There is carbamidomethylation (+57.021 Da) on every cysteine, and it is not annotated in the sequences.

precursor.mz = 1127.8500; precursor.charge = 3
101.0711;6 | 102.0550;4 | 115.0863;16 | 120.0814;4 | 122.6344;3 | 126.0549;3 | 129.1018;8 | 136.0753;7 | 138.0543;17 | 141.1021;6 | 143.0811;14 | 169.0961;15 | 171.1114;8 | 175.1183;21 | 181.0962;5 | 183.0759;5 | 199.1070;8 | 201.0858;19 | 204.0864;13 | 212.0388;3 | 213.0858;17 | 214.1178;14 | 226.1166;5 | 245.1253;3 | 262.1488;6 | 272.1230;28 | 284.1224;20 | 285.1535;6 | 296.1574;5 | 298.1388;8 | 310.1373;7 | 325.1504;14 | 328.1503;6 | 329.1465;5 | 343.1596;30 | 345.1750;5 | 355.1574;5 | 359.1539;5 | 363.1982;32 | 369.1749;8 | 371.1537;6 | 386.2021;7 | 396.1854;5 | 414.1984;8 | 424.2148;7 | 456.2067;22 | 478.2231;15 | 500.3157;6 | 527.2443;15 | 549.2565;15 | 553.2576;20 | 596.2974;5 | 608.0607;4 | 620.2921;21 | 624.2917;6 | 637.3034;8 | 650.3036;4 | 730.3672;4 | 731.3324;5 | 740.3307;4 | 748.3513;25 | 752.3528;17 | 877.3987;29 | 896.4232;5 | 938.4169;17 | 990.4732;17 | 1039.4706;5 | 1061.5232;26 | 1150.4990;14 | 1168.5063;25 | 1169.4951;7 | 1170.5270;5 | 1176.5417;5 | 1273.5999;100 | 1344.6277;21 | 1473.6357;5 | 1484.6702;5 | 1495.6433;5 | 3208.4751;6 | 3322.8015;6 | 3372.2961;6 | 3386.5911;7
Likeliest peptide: AAEAAPPTQEAQGETEPTEQAPDALEQAADTSR selected as M+1
Confidence in the match: 0.60
Next best: AAEAAPPTQEAQ(+0.98)GETEPTEQAPDALEQAADTSR (confidence 0.10); AAEAAPPTQ(+0.98)EAQGETEPTEQAPDALEQAADTSR (confidence 0.10); AAEAAPPTQEAQGETEPTEQ(+0.98)APDALEQAADTSR (confidence 0.05)
From protein: Cell cycle and apoptosis regulator protein 2 (CCAR2, Q8N163)
Position in protein: 447-479
Species: Homo sapiens
Precursor neutral mass: 3380.528 Da (M+1 peak)
Peak annotations (best match):
imm Q 101.0711
imm E 102.0550
a2 115.0863
internal AP-CO 141.1021
b2 143.0811
internal AP 169.0961
internal PT-CO 171.1114
y1 175.1183
internal PT-H2O 181.0962
internal AE-H2O 183.0759
internal PT 199.1070
internal AE 201.0858
internal PD 213.0858
y2-NH3 245.1253
y2 262.1488
b3 272.1230
internal APD 284.1224
internal PPT 296.1574
internal TEP-H2O 310.1373
b4-H2O 325.1504
internal TEP 328.1503
internal QEA 329.1465
b4 343.1596
internal APDA 355.1574
internal TQE 359.1539
y3 363.1982
internal EAAP 369.1749
a5 386.2021
b5-H2O 396.1854
b5 414.1984
internal PPTQ 424.2148
internal PTQE 456.2067
y4 478.2231
internal PTQEA 527.2443
y5 549.2565
internal PPTQE 553.2576
y6 620.2921
internal PPTQEA 624.2917
y12^2+ 637.3034
y7-NH3 731.3324
y7 748.3513
y8 877.3987
y9 990.4732
y10 1061.5232
y11 1176.5417
y12 1273.5999
y13 1344.6277

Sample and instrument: Derived from Homo sapiens. Sample details: strain: HUVEC (primary human umbilical vein endothelial cells); material: endothelial cells; treatment: interleukin 1-beta; extract: nuclear protein fraction; method: label-free DDA, Q Exactive. Proteins were subjected to digestion with trypsin. The method of fragmentation was HCD.